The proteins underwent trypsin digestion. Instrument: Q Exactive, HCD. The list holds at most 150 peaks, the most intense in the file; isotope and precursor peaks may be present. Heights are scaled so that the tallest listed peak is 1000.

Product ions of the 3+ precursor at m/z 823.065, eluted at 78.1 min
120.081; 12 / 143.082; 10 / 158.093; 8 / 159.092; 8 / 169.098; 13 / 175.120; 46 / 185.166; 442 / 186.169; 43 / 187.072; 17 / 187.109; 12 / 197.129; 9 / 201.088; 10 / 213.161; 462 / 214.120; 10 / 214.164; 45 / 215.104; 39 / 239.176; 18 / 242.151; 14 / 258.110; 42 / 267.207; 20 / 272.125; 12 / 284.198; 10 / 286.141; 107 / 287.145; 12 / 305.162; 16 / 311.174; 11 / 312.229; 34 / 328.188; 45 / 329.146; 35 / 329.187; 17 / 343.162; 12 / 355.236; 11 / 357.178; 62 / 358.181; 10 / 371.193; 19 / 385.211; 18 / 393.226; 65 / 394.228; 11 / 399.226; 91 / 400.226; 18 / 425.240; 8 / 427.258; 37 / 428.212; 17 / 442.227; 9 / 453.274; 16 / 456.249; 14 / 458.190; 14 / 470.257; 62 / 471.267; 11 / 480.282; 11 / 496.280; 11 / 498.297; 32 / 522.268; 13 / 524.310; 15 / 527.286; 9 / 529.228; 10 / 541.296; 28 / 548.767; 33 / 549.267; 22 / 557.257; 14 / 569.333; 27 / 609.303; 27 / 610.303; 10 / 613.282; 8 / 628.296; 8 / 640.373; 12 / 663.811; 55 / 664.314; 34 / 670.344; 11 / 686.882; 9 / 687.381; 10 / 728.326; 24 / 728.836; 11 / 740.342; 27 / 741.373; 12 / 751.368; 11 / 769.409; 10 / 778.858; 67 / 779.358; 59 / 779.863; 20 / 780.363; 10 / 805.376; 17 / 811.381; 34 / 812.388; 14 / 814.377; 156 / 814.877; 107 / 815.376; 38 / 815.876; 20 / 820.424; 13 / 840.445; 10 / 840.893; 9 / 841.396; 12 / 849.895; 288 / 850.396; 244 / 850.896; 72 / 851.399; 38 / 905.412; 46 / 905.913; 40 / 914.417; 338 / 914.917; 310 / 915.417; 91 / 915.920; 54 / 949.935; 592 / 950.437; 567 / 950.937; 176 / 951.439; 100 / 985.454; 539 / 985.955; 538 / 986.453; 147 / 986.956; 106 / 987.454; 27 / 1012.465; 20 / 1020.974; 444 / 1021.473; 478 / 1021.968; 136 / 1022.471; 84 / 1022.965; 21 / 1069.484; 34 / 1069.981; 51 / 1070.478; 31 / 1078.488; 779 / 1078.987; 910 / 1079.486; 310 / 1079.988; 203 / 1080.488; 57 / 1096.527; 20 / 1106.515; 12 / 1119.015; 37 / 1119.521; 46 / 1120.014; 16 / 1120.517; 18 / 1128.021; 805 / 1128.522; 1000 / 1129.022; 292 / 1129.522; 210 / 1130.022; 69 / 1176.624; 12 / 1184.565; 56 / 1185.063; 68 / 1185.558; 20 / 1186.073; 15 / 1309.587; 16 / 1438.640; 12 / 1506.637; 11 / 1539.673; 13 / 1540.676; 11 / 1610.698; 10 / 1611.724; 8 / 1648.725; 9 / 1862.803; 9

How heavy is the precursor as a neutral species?
2466.173 Da, calculated as (m/z − 1.00728) × 3.

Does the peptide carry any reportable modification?
No, nothing to report.

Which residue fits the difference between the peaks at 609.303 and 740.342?
Difference 131.039, in line with methionine (M) (residue mass 131.040).

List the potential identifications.
1. VLVDAAAEAATETEREAMSEAFR (99%)

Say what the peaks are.
120.081 (F immonium); 143.082 (internal AA); 158.093 (y1-17); 175.120 (y1); 185.166 (a2); 186.169 (a2 isotope); 187.072 (internal DA); 187.109 (internal VD-28); 201.088 (internal AE); 213.161 (b2); 214.120 (internal AAA); 214.164 (b2 isotope); 215.104 (internal VD); 258.110 (internal DAA); 272.125 (internal AAE); 286.141 (internal VDA); 287.145 (internal VDA isotope); 305.162 (y2-17); 312.229 (b3); 328.188 (internal LVD); 329.146 (internal DAAA); 343.162 (internal AAAE); 357.178 (internal VDAA); 358.181 (internal VDAA isotope); 393.226 (y3); 394.228 (y3 isotope); 399.226 (internal LVDA); 400.226 (internal LVDA isotope); 427.258 (b4); 480.282 (b5-18); 498.297 (b5); 522.268 (y4); 548.767 (y9^2+); 549.267 (y9^2+ isotope); 569.333 (b6); 609.303 (y5); 610.303 (y5 isotope); 613.282 (y10^2+); 640.373 (b7); 663.811 (y11^2+); 664.314 (y11^2+ isotope); 740.342 (y6); 769.409 (b8); 778.858 (y13^2+); 779.358 (y13^2+ isotope); 779.863 (y13^2+ 2nd isotope); 780.363 (y13^2+ 3rd isotope); 805.376 (y14-18^2+); 811.381 (y7); 812.388 (y7 isotope); 814.377 (y14^2+); 814.877 (y14^2+ isotope); 815.376 (y14^2+ 2nd isotope); 815.876 (y14^2+ 3rd isotope); 840.445 (b9); 840.893 (y15-18^2+); 841.396 (y15-18^2+ isotope); 849.895 (y15^2+); 850.396 (y15^2+ isotope); 850.896 (y15^2+ 2nd isotope); 851.399 (y15^2+ 3rd isotope); 905.412 (y16-18^2+); 905.913 (y16-18^2+ isotope); 914.417 (y16^2+); 914.917 (y16^2+ isotope); 915.417 (y16^2+ 2nd isotope); 915.920 (y16^2+ 3rd isotope); 949.935 (y17^2+); 950.437 (y17^2+ isotope); 950.937 (y17^2+ 2nd isotope); 951.439 (y17^2+ 3rd isotope); 985.454 (y18^2+); 985.955 (y18^2+ isotope); 986.453 (y18^2+ 2nd isotope); 986.956 (y18^2+ 3rd isotope); 1012.465 (y19-17^2+); 1020.974 (y19^2+); 1021.473 (y19^2+ isotope); 1021.968 (y19^2+ 2nd isotope); 1022.471 (y19^2+ 3rd isotope); 1069.484 (y20-18^2+); 1069.981 (y20-17^2+); 1070.478 (y20-17^2+ isotope); 1078.488 (y20^2+); 1078.987 (y20^2+ isotope); 1079.486 (y20^2+ 2nd isotope); 1079.988 (y20^2+ 3rd isotope); 1096.527 (y9); 1119.015 (y21-18^2+); 1119.521 (y21-18^2+ isotope); 1120.014 (y21-18^2+ 2nd isotope); 1120.517 (y21-18^2+ 3rd isotope); 1128.021 (y21^2+); 1128.522 (y21^2+ isotope); 1129.022 (y21^2+ 2nd isotope); 1129.522 (y21^2+ 3rd isotope); 1184.565 (y22^2+); 1185.063 (y22^2+ isotope); 1185.558 (y22^2+ 2nd isotope); 1309.587 (y11-17); 1438.640 (y12-17); 1539.673 (y13-17); 1540.676 (y13-17 isotope)

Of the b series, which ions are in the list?
b2, b3, b4, b5, b6, b7, b8 and b9.

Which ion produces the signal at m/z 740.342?
m/z 740.342 is due to y6, that is, the last 6 residues (MSEAFR), charge 1+.

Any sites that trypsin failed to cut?
The missed-cleavage count is 1, with no cut after R15.

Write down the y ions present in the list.
y1, y3, y4, y5, y6, y7, y9, y10, y11, y13, y14, y15, y16, y17, y18, y19, y20, y21 and y22.